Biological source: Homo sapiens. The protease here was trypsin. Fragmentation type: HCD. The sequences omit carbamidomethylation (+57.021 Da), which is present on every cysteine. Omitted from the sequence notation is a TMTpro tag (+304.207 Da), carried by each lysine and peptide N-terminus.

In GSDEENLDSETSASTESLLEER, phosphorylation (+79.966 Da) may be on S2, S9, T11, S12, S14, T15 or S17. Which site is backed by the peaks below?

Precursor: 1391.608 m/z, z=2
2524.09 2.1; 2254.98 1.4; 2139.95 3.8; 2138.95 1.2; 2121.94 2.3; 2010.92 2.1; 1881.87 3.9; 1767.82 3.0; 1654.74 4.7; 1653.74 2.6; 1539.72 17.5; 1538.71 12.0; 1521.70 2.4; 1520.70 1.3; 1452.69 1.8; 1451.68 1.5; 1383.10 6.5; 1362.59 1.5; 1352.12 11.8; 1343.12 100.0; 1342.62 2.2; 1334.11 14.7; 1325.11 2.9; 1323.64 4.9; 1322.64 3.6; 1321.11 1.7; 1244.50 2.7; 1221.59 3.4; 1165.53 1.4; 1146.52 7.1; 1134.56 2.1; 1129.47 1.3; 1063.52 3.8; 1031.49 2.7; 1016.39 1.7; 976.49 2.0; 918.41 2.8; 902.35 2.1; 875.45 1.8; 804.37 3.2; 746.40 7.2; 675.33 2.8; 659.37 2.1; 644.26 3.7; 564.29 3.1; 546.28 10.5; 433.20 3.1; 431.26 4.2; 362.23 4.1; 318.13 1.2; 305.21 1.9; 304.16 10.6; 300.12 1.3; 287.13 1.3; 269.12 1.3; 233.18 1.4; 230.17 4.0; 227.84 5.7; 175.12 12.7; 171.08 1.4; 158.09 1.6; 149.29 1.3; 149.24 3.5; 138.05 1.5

Supporting ion data: b3 at 644.26, b8 at 1244.50 and y14 at 1538.71. Fit: S2, not S9. Take b3 at 644.26, y12 at 1322.64 and y14 at 1538.71: this evidence fits S2 and not T11. There is a fit between b3 at 644.26, y12 at 1322.64 and y14 at 1538.71 and S2, and none between b3 at 644.26, y12 at 1322.64 and y14 at 1538.71 and S12. The answer is S2, corresponding to GS[Phospho]DEENLDSETSASTESLLEER.

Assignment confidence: 0.99
Interpreted peaks:
175.12 y1
304.16 y2
433.20 y3
546.28 y4
659.37 y5
746.40 y6
875.45 y7
976.49 y8
1063.52 y9
1134.56 y10
1221.59 y11
1322.64 y12
1451.68 y13
1538.71 y14
1653.74 y15
2138.95 y19
362.23 b1
644.26 b3
902.35 b5
1016.39 b6
1129.47 b7
1244.50 b8
158.09 y1-NH3
287.13 y2-NH3
1520.70 y14-H2O
2121.94 y19-NH3
431.26 b2-H3PO4
675.33 b4-H3PO4
804.37 b5-H3PO4
918.41 b6-H3PO4
1031.49 b7-H3PO4
1146.52 b8-H3PO4
1362.59 b10-H3PO4
1342.62 p-H3PO4^2
1383.10 p-NH3^2
300.12 int. SET-H2O
318.13 int. SET
305.21 cleaved tag
1323.64 y12+i
1452.69 y13+i
1539.72 y14+i
1654.74 y15+i